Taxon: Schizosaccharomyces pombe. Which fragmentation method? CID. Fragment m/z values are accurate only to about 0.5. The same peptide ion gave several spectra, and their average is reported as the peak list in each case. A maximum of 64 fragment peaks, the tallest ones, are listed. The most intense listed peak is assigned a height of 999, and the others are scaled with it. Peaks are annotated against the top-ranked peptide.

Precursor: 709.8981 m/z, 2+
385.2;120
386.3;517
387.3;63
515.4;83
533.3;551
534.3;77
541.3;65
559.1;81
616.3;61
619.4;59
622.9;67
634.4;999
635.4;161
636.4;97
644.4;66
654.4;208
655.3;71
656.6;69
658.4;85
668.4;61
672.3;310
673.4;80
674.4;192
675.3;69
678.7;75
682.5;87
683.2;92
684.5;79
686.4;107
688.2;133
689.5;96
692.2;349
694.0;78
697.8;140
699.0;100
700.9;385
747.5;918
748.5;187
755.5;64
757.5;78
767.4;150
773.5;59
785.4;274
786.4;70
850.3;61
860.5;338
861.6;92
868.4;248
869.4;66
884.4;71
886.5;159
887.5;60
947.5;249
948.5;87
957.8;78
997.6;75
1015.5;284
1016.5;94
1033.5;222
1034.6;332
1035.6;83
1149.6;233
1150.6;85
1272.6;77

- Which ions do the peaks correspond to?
    386.3 y_4
  533.3 y_5
  634.4 y_6
  747.5 y_7
  860.5 y_8
  947.5 y_9
  1034.6 y_10
  1149.6 y_11
  385.2 b_4
  672.3 b_7
  785.4 b_8
  886.5 b_9
  1033.5 b_10
  1272.6 b_13
  616.3 y_6-H2O
  541.3 b_6-H2O
  654.4 b_7-H2O
  767.4 b_8-H2O
  868.4 b_9-H2O
  1015.5 b_10-H2O
  644.4 a_7
  757.5 a_8
  700.9 precursor-H2O++
  387.3 y_4 isotope
  534.3 y_5 isotope
  635.4 y_6 isotope
  655.3 b_7-H2O isotope
  673.4 b_7 isotope
  748.5 y_7 isotope
  786.4 b_8 isotope
  861.6 y_8 isotope
  869.4 b_9-H2O isotope
  887.5 b_9 isotope
  948.5 y_9 isotope
  1016.5 b_10-H2O isotope
  1035.6 y_10 isotope
  1150.6 y_11 isotope

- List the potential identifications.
  1) VGIDSSLITFPAAK | high, 99%

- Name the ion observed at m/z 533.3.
  That's y_5 at m/z 533.3, in other words the last 5 residues (FPAAK), charge 1+.

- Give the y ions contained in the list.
  y4, y5, y6, y7, y8, y9, y10 and y11.

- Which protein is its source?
  Uncharacterized peptidase C22G7.01c (SPAC22G7.01c, Q09795), residues 111 to 124.

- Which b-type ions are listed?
  b4, b7, b8, b9, b10 and b13.